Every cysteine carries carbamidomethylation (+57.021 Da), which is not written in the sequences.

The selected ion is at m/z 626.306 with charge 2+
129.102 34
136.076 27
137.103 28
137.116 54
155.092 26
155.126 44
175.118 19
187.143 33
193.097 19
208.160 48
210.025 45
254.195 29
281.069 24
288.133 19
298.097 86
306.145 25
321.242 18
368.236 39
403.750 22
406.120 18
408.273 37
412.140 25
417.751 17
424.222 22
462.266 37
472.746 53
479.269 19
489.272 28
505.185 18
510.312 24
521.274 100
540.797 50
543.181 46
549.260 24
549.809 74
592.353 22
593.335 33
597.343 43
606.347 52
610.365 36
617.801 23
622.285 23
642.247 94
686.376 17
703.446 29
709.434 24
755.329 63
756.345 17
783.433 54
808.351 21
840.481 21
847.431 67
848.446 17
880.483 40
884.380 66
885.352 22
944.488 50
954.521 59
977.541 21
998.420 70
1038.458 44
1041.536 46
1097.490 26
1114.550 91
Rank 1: HCNMVLENVK[Label:13C(6)15N(2)] [99%]
Modified residues: a heavy SILAC label on K10
Molecular formula: C45[13C]6H86N14[15N]2O16S2
Calculated monoisotopic mass: 1250.5991 Da
Intensity explained: 42%
Backbone bonds with an ion: 9 of 9
Precursor neutral mass: 1250.597 Da
Order taken from the database: none
Fragment annotation:
137.116,y_1-18
155.126,y_1
254.195,y_2
298.097,b_2
368.236,y_3
406.120,internal CNM
412.140,b_3
479.269,y_4-18
543.181,b_4
549.260,y_9-17^2+
592.353,y_5-18
593.335,y_5-17
610.365,y_5
617.801,precursor-17^2+
642.247,b_5
709.434,y_6
755.329,b_6
840.481,y_7
884.380,b_7
954.521,y_8
998.420,b_8
1097.490,b_9
1114.550,y_9

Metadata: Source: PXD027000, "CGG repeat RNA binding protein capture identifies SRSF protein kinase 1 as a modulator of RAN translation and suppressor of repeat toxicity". The sample derives from Homo sapiens. Conditions of this sample: strain: HEK293T; material: cells; extract: FLAG pull-down of PP7-tagged RNA. Enzyme used for proteolysis: trypsin. Measured on Orbitrap Fusion (HCD).